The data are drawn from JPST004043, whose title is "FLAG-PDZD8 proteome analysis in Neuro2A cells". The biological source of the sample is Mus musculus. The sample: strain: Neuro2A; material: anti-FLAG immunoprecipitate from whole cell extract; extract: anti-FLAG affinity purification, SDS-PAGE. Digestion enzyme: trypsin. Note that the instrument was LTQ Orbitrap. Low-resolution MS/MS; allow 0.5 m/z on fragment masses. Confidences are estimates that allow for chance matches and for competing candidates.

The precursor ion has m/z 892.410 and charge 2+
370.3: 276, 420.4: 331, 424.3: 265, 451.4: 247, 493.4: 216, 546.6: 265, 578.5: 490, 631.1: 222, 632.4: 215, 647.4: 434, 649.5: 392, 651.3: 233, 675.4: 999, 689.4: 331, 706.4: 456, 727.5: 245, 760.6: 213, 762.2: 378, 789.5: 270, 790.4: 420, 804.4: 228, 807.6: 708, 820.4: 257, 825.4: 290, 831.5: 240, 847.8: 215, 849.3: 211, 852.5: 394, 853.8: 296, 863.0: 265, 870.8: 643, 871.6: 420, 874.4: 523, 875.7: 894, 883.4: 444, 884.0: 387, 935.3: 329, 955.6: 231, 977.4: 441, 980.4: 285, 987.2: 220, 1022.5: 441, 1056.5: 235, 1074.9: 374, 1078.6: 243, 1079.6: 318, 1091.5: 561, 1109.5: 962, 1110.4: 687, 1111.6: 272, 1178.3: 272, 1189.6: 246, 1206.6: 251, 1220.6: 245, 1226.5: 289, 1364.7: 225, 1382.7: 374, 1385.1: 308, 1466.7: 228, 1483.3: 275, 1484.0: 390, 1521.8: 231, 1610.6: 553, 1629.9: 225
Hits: {"(+57.02)-SRTGSESSQTGASATSGR": "fairly confident, 90%"}
PTMs: carbamidomethylation on the N-terminus; Molecular formula: C66H114N26O32; Bond coverage: 11 of 17; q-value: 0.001; Organism: Mus musculus; Order taken from the database: G4-E6, S13-A14, T15-R18
Peak annotations:
ion	m/z
y4	420.4
y6	578.5
y7	649.5
y8	706.4
y9	807.6
y10	935.3
y11	1022.5
y12	1109.5
y15	1382.7
y16	1484.0
y17++	820.4
b6	675.4
b7	762.2
b8	849.3
b9	977.4
b10	1078.6
b12	1206.6
b14	1364.7
y7-NH3	632.4
y9-H2O	789.5
y13-H2O	1220.6
y16-NH3	1466.7
b8-H2O	831.5
b12-NH3	1189.6
b5 or y12-H2O++	546.6
b13++ or a6	647.4
p-H2O++	883.4
y12 isotope	1110.4